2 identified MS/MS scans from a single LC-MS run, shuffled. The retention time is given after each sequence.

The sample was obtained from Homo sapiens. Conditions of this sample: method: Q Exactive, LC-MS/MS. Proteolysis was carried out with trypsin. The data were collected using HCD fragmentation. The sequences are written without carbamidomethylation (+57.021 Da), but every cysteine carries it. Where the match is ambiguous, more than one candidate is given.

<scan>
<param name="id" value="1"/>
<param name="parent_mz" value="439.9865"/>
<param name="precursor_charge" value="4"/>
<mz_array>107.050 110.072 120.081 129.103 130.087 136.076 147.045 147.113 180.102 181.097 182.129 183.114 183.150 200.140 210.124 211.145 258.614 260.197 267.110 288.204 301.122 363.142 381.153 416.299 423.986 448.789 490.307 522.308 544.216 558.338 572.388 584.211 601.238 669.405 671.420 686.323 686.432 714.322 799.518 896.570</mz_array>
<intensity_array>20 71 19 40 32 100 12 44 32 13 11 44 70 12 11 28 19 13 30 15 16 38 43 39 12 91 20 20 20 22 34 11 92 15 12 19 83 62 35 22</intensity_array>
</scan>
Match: HENYGLM[Oxidation]PLNGVLRK - 99%
Assignments:
136.076 imm Y
601.238 b5
448.789 y8++
686.432 y6
110.072 imm H
183.150 internal-PL-CO
714.322 b6
147.113 y1
381.153 b3
129.103 y1-H2O
416.299 y3
363.142 b3-H2O
799.518 y7
572.388 y5
130.087 y1-NH3
267.110 b2
211.145 internal-PL
896.570 y8
544.216 b4
522.308 y9++
490.307 y9-CH4SO++
686.323 a6
301.122 b5++
669.405 y6-NH3
200.140 y3-NH3++
423.986 p-CH4SO++++
584.211 b5-NH3
Retention time: 94.9 min

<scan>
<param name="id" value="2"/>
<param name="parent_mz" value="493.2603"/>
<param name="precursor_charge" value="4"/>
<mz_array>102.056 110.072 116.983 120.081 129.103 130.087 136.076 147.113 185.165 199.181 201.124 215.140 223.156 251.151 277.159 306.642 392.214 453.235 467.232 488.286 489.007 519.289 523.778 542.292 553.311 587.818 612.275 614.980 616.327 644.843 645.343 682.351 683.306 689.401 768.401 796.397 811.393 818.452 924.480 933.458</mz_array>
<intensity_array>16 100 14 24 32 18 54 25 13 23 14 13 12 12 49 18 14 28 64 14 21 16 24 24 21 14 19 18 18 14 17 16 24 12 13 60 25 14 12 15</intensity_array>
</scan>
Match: [Gln->pyro-Glu]-QDTQRALHLLEEYRSK - 99%
Assignments:
110.072 imm H
467.232 b8++
796.397 b7
136.076 imm Y
277.159 y4++
129.103 y1-H2O
147.113 y1
811.393 y6
523.778 b9++
683.306 b6
489.007 p-NH3++++
553.311 y4
612.275 b5
306.642 b5++
130.087 y1-NH3
645.343 b11++ M+1
519.289 y8++
682.351 y5
102.056 imm E
933.458 b8
392.214 y9+++
587.818 y9++
644.843 b11++
768.401 a7
223.156 internal-LH-CO
924.480 y7
251.151 internal-LH
Retention time: 128.9 min